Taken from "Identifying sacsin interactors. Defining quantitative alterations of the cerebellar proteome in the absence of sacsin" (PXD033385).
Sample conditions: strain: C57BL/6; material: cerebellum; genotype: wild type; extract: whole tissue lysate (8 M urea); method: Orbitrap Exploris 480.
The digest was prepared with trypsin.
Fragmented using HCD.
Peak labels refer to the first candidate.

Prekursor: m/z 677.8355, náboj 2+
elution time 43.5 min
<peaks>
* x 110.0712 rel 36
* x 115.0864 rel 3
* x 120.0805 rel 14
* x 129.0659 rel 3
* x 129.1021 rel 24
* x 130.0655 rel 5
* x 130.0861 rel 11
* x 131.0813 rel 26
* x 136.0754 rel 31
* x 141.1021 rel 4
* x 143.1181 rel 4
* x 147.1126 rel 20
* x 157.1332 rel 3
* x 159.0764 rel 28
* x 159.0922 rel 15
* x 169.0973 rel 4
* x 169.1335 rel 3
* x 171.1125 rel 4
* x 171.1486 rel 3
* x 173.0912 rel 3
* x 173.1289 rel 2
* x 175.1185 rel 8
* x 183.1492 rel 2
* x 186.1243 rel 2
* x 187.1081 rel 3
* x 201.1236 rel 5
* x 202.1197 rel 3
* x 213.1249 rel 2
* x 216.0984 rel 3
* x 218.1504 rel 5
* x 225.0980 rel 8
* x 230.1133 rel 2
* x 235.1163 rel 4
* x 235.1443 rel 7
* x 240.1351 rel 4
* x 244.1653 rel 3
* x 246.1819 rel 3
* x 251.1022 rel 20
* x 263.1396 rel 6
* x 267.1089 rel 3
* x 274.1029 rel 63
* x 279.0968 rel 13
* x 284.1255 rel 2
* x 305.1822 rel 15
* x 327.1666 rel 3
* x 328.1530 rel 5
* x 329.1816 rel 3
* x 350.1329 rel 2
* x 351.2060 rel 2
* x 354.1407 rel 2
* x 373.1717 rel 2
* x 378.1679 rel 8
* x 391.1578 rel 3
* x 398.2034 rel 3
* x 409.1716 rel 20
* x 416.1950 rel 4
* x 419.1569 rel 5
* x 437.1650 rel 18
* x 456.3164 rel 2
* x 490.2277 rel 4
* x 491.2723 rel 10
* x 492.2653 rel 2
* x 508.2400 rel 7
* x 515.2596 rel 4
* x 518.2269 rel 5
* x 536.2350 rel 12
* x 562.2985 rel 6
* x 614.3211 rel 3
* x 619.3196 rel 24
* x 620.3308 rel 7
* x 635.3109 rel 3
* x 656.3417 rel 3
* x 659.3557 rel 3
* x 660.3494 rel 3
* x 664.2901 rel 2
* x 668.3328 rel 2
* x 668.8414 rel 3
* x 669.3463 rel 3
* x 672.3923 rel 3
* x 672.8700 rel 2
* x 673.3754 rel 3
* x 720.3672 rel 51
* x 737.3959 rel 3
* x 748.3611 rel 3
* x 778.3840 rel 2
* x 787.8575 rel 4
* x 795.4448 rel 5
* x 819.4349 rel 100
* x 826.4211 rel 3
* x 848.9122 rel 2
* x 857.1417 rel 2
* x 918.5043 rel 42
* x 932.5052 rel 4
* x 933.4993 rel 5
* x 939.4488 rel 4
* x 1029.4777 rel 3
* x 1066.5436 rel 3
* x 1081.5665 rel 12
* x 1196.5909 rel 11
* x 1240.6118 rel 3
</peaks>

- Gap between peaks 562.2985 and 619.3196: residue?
  Taking the difference yields 57.0211, in agreement with glycine (G), residue mass 57.0215.

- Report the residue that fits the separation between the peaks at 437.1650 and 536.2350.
  Here the gap is 99.0700, a match for valine (V) with its residue mass of 99.0684.

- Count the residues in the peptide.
  A total of 13 residues.

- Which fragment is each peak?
  129.0659 is int. GA; 129.1021 is y1-18; 130.0861 is y1-17; 131.0813 is a2; 136.0754 is Y immonium; 147.1126 is y1; 159.0764 is b2; 159.0922 is W immonium; 201.1236 is y2-17; 218.1504 is y2; 230.1133 is int. TGA; 235.1443 is int. YV-28; 251.1022 is int. DY-28; 263.1396 is int. YV; 274.1029 is b3; 279.0968 is int. DY; 305.1822 is y3; 329.1816 is int. VTGA; 350.1329 is int. ADY; 378.1679 is int. DYV; 409.1716 is a4; 416.1950 is int. TGAW; 419.1569 is b4-18; 437.1650 is b4; 508.2400 is a5; 518.2269 is b5-18; 536.2350 is b5; 562.2985 is y5; 619.3196 is y6; 720.3672 is y7; 819.4349 is y8; 918.5043 is y9; 1081.5665 is y10; 1196.5909 is y11

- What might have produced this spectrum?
  SADYVVTGAWSAK - 99%

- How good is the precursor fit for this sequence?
  Computed m/z 677.8355, giving 0.0 ppm error.

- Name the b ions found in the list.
  b2, b3, b4 and b5.